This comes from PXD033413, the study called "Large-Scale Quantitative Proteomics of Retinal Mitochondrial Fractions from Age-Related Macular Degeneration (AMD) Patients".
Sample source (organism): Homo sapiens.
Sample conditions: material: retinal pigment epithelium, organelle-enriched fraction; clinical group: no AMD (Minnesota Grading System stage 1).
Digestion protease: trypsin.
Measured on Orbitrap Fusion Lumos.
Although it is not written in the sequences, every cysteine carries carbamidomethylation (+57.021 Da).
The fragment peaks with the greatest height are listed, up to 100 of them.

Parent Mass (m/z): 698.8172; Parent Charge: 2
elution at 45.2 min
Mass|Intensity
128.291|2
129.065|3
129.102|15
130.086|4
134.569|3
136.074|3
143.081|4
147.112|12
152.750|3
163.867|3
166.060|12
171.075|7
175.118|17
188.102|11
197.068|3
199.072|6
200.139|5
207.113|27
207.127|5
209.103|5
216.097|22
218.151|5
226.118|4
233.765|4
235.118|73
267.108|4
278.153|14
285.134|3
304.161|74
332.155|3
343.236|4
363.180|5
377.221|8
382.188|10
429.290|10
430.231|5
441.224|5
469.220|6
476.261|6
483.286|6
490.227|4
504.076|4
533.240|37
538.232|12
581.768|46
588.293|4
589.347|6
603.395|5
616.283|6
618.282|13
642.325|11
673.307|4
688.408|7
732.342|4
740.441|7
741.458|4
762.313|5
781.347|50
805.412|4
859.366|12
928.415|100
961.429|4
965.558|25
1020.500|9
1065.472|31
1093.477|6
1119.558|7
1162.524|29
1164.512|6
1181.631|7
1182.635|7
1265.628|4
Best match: SFPHFYQADER
Confidence: secure
Chemical formula: C64H85N17O19
Calculated monoisotopic mass: 1395.6208 Da
Intensity explained: 62%
Backbone bonds with an ion: 8 of 10
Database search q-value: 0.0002
From protein: Lysosome membrane protein 2 (SCARB2, Q14108)
Position in protein: 338-348
Measured neutral mass: 1395.620 Da
Specificity: one end was not made by the enzyme
Order not shown by the fragments: S1-F2, A8-D9
Annotation: 136.074 -> immonium Y | 175.118 -> y1 | 207.113 -> a2 | 235.118 -> PH internal | 285.134 -> HF internal | 304.161 -> y2 | 382.188 -> FPH internal | 441.224 -> a4 | 469.220 -> b4 | 490.227 -> y4 | 533.240 -> y8^2 | 538.232 -> b9-H2O^2 | 581.768 -> y9^2 | 588.293 -> a5 | 616.283 -> b5 | 618.282 -> y5 | 673.307 -> PHFYQ internal | 781.347 -> y6 | 928.415 -> y7 | 1065.472 -> y8 | 1093.477 -> b9 | 1162.524 -> y9